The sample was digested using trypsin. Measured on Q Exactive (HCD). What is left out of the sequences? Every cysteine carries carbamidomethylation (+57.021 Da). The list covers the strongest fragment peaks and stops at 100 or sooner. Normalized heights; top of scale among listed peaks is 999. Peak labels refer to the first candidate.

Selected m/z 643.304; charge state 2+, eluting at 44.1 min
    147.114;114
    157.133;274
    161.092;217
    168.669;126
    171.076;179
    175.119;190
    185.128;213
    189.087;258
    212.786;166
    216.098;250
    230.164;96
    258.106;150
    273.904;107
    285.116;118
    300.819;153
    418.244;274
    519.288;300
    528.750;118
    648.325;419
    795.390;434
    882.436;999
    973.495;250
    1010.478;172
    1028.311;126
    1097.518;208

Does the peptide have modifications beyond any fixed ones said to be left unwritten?
Modifications to report: none.

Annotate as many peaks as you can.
{"y1 +R": 175.12, "y4 +GSV": 418.24, "y5 +T": 519.29, "y6 +E": 648.33, "y7 +F": 795.39, "y8 +S": 882.44, "y9 +Q": 1010.48, "y10 +S": 1097.52, "b2 +TS": 189.09, "b2-H2O": 171.08, "b3-H2O": 258.11, "a2": 161.09, "internal SQ": 216.10}

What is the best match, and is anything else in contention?
TSSQSFETGSVR, probability 0.99

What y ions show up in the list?
y1, y4, y5, y6, y7, y8, y9 and y10.

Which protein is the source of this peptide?
Peptide-N(4)-(N-acetyl-beta-glucosaminyl)asparagine amidase (Ngly1, Q5XI55), residues 568 to 579.

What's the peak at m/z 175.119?
m/z 175.119 is y1: the last residue (R), charge 1+.

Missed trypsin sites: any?
No, none.